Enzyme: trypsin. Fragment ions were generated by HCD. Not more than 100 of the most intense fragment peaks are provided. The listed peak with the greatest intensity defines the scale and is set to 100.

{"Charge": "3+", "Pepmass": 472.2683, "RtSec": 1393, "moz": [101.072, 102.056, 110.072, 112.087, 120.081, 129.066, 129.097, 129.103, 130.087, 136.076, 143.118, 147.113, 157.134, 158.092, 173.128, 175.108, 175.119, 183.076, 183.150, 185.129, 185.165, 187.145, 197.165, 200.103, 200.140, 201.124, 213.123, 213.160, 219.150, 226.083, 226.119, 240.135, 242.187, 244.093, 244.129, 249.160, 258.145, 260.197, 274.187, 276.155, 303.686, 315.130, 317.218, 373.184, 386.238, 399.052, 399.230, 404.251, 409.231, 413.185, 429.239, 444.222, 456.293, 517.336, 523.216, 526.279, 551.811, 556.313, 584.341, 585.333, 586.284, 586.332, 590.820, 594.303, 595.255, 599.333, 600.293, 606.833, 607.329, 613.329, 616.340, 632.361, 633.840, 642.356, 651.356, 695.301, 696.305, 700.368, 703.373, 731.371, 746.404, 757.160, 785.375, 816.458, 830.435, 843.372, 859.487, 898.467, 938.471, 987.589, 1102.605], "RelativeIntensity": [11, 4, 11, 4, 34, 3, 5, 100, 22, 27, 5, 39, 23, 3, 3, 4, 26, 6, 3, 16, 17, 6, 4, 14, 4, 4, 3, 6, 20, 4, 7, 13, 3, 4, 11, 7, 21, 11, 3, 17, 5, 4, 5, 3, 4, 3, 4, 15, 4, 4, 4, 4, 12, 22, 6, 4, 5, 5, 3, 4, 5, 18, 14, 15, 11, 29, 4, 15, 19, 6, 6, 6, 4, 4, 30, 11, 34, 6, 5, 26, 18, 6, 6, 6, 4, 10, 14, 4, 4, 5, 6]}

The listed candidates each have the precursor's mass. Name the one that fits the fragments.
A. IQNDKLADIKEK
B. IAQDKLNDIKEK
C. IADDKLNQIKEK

B: IAQDKLNDIKEK. Count of matched b and y ions: 7 for A, 14 for B and 7 for C.

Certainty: very high, 99%
Peak annotations:
  147.113 y1
  276.155 y2
  404.251 y3
  517.336 y4
  632.361 y5
  746.404 y6
  859.487 y7
  987.589 y8
  1102.605 y9
  551.811 y9++
  651.356 y11++
  185.129 b2
  556.313 b5
  898.467 b8
  129.103 y1-H2O
  130.087 y1-NH3
  258.145 y2-H2O
  386.238 y3-H2O
  606.833 y10-H2O++
  607.329 y10-NH3++
  642.356 y11-H2O++
  157.134 a2
  315.130 int(AQD)
  101.072 imm Q
  102.056 imm E